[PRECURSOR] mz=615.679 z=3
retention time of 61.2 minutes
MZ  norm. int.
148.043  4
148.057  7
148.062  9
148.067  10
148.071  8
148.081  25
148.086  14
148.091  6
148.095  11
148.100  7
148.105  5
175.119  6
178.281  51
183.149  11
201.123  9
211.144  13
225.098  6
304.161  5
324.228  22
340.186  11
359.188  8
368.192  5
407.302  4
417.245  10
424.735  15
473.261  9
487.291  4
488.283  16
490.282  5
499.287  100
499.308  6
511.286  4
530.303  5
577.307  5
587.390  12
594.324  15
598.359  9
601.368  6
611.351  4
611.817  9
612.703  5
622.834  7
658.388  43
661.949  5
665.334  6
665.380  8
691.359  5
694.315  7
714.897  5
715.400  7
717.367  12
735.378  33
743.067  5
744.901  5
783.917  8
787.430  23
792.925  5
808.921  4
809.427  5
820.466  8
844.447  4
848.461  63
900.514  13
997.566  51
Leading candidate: SHPLAATGLPLEGIALER
Probability: 99%
Molecular formula: C82H137N23O25; Calculated monoisotopic mass: 1844.0156 Da; Bond coverage: 12 of 17; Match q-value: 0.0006; Protein: Nucleotide-binding protein YvcJ (yvcJ, O06973); Position in protein: 114-131; Taxon: Bacillus subtilis; Residues the ladder does not order: S1-H2, P3-A6, T7-G8
What each peak is: 499.287 -> y9++, 848.461 -> b9, 997.566 -> y9, 658.388 -> y6, 735.378 -> b8, 787.430 -> y7, 324.228 -> internal LPL, 488.283 -> y4, 594.324 -> b12++, 424.735 -> b9++, 900.514 -> y8, 211.144 -> internal PL, 717.367 -> b8-H2O, 183.149 -> internal PL-CO, 340.186 -> internal PLE, 417.245 -> y3, 473.261 -> b10++, 820.466 -> a9, 359.188 -> b8-H2O++, 622.834 -> b13++, 715.400 -> b15++ M+1, 601.368 -> y5, 225.098 -> b2, 175.119 -> y1, 304.161 -> y2, 490.282 -> y9-H2O++, 368.192 -> b8++, 577.307 -> b6, 714.897 -> b15++, 511.286 -> internal PLAATG

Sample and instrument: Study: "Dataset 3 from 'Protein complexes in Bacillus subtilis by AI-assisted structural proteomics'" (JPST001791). Organism(s): Bacillus subtilis subsp. subtilis str. 168. In-cell crosslinking mass spectrometry with the cleavable crosslinker DSSO was used to map protein-protein interactions in Bacillus subtilis. For this dataset the soluble proteome of crosslinked cells was separated by protein size exclusion chromatography into pools, each digested, with crosslinked peptides enriched and fractionated by cation exchange and peptide size exclusion chromatography before LC-MS; results were used to validate AlphaFold-Multimer models. Experimental condition: strain: 168; material: cells, soluble proteome; treatment: in-cell crosslinking with DSSO; extract: crosslinked peptides enriched by cation exchange and size exclusion chromatography. Digestion protease: trypsin. Acquisition was done on Orbitrap Fusion Lumos.